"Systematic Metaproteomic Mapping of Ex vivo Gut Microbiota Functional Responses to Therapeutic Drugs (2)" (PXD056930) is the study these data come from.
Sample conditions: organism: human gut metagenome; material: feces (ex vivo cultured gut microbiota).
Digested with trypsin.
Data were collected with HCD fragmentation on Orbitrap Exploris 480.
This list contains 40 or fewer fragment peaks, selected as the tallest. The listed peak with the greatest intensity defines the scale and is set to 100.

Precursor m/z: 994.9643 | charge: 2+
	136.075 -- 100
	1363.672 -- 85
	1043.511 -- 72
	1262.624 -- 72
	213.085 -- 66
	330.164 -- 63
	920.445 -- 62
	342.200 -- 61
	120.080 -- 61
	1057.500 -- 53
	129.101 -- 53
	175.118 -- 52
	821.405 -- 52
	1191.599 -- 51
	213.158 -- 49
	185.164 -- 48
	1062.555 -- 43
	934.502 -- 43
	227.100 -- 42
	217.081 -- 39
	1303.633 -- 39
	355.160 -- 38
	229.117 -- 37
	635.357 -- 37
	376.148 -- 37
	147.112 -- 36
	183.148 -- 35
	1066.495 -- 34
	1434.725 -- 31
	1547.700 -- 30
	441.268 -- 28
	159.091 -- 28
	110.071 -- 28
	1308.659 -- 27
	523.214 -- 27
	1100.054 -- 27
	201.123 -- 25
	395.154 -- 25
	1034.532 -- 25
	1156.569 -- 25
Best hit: YSPDYTAEQLADEAFLR, high, 99%
Mods: none
Monoisotopic mass: 1987.9163 Da
Cleavages seen: 8 of 16
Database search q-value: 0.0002
Stretches of unproven order: Y1-Y5, A11-D12, E13-L16
Identified fragments:
	136.075 -- 100 imm Y
	1363.672 -- 85 y12
	1043.511 -- 72 none
	1262.624 -- 72 y11
	213.085 -- 66 none
	330.164 -- 63 none
	920.445 -- 62 none
	342.200 -- 61 none
	120.080 -- 61 imm F
	1057.500 -- 53 none
	129.101 -- 53 none
	175.118 -- 52 y1
	821.405 -- 52 y7
	1191.599 -- 51 y10
	213.158 -- 49 none
	185.164 -- 48 none
	1062.555 -- 43 y9
	934.502 -- 43 y8
	227.100 -- 42 none
	217.081 -- 39 none
	1303.633 -- 39 none
	355.160 -- 38 none
	229.117 -- 37 none
	635.357 -- 37 y5
	376.148 -- 37 int(PDY)
	147.112 -- 36 none
	183.148 -- 35 none
	1066.495 -- 34 none
	1434.725 -- 31 none
	1547.700 -- 30 none
	441.268 -- 28 none
	159.091 -- 28 none
	110.071 -- 28 none
	1308.659 -- 27 none
	523.214 -- 27 none
	1100.054 -- 27 none
	201.123 -- 25 none
	395.154 -- 25 none
	1034.532 -- 25 none
	1156.569 -- 25 none